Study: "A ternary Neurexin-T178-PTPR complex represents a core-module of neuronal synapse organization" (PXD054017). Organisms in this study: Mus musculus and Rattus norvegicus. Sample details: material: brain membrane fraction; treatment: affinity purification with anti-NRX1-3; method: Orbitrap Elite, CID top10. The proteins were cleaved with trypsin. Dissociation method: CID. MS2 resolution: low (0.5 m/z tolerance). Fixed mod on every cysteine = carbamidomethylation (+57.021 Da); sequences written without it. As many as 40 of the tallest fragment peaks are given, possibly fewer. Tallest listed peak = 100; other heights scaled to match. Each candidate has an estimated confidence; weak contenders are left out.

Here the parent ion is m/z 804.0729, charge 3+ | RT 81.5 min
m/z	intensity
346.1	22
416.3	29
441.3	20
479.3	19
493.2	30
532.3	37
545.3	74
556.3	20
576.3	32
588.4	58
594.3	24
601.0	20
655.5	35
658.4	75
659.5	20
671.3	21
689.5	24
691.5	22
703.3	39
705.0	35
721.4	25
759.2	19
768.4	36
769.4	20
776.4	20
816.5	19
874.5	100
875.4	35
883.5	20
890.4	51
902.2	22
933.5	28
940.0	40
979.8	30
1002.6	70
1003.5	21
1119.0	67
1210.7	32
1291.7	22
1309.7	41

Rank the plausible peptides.
YSIDEISSSVEVVQSEIEQLR (prob. 99%)

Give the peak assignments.
y7	874.5
y5	658.4
y4	545.3
y8	1002.6
b20^2+	1119.0
b12	1309.7
b6-18	703.3
b10-18^2+	532.3
b12^2+	655.5
y7 isotope	875.4
b13^2+	705.0
b11	1210.7
y3	416.3
b17^2+	933.5
b6	721.4
y16^2+	902.2
b3-18	346.1
b12-18	1291.7
y8 isotope	1003.5
y5 isotope	659.5
y10^2+	601.0
b4	479.3

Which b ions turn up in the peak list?
b4, b6, b11, b12, b13, b17 and b20.

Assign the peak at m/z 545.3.
That's y4 at m/z 545.3, in other words the last 4 residues (EQLR), charge 1+.

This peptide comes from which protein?
Protein unc-13 homolog C (Unc13c, Q8K0T7, Mus musculus), residues 269 to 289 (not unique: other genes encoding it, 1).

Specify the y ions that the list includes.
y3, y4, y5, y7, y8, y10 and y16.